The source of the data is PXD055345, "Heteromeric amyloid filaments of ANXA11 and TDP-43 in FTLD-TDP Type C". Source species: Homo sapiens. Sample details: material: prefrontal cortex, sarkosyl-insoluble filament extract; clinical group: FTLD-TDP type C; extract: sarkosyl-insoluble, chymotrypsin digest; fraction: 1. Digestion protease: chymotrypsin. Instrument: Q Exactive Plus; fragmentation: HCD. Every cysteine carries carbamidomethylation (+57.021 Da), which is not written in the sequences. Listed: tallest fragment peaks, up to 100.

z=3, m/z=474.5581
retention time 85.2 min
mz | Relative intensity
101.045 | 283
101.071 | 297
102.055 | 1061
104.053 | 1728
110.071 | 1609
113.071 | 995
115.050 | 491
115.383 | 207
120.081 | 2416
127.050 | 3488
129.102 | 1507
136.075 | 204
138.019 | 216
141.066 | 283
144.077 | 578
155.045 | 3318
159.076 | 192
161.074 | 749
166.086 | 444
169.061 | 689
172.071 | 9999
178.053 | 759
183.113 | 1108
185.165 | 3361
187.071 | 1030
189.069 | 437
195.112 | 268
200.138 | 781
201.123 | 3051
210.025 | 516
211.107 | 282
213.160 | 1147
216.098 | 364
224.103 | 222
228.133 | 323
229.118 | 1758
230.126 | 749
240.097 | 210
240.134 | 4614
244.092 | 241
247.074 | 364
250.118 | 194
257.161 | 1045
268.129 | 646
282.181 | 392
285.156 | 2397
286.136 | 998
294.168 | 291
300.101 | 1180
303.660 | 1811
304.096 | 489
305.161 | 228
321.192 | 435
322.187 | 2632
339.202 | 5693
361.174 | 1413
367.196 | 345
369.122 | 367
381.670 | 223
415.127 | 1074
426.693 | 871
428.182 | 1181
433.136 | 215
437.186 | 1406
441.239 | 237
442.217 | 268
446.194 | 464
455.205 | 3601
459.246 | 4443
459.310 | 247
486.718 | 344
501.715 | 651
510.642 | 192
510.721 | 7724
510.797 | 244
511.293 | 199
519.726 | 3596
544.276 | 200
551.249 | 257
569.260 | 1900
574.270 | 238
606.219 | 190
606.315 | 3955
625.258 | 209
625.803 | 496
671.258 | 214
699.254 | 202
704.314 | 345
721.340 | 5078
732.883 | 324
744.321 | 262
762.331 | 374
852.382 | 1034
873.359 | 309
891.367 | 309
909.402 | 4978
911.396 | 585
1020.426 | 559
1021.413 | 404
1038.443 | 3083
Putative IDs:
1. GNLVEGMDFHRF, probability 0.99
Formula: C63H92N18O18S | Calculated mass: 1420.6558 Da | Explained intensity: 72% | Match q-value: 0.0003 | Precursor neutral mass: 1420.652 Da | Stretches of unproven order: G1-N2
Marked peaks:
  166.086 y1 +F
  322.187 y2 +R
  459.246 y3 +H
  230.126 y3(2+)
  606.315 y4 +F
  303.660 y4(2+)
  721.340 y5 +D
  361.174 y5(2+)
  852.382 y6 +M
  426.693 y6(2+)
  909.402 y7 +G
  455.205 y7(2+)
  1038.443 y8 +E
  519.726 y8(2+)
  569.260 y9(2+) +V
  625.803 y10(2+) +L
  172.071 b2 +GN
  285.156 b3 +L
  305.161 y2-17
  441.239 y3-18
  442.217 y3-17
  704.314 y5-17
  1020.426 y8-18
  1021.413 y8-17
  510.721 y8-18(2+)
  155.045 b2-17
  268.129 b3-17
  367.196 b4-17
  144.077 a2
  257.161 a3
  159.076 internal-EG-28
  161.074 internal-GM-28
  169.061 internal-EG-18
  185.165 internal-LV-28
  187.071 internal-EG
  189.069 internal-GM
  200.138 internal-NL-28
  201.123 internal-VE-28
  211.107 internal-VE-18
  213.160 internal-LV
  228.133 internal-NL
  229.118 internal-VE
  247.074 internal-MD
  294.168 internal-HR
  304.096 internal-GMD
  433.136 internal-EGMD
  102.055 E immonium
  104.053 M immonium
  110.071 H immonium
  120.081 F immonium